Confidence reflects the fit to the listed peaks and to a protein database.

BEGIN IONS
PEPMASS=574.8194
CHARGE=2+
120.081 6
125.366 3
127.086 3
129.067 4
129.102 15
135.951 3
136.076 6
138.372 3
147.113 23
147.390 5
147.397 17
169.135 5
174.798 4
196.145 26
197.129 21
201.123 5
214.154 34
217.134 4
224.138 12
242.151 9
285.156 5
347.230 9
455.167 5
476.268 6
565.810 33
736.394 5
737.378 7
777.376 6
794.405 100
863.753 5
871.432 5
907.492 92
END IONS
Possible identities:
* QIIGNFESIK (almost certain)
Chemical formula: C52H85N13O16 | Monoisotopic mass: 1147.6237 Da | Precursor error: +0.5 ppm | Backbone bonds with an ion: 6 of 9 | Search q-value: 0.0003 | Measured neutral mass: 1147.624 Da | Order taken from the database: Q1-I2, N5-F6, S8-I9
Peak assignments: 794.41 (y7), 907.49 (y8), 214.15 (a2), 565.81 (prec-H2O^2+), 147.11 (y1), 129.10 (y1-H2O), 224.14 (b2-H2O), 347.23 (y3), 242.15 (b2), 737.38 (y6), 777.38 (y7-NH3), 120.08 (F immonium), 476.27 (y4), 871.43 (b8-H2O), 201.12 (int SI), 285.16 (int IGN)

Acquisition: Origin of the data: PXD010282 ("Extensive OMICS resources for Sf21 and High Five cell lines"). The study's record names Spodoptera frugiperda and Trichoplusia ni. Experimental condition: strain: High Five; material: cells; extract: tryptic peptides, high pH reversed-phase prefractionated; method: MaxQuant Andromeda peak list, HCD FTMS. The proteins were cleaved with trypsin. Where isotope peaks gave a fragment's charge, it was converted to its singly charged m/z.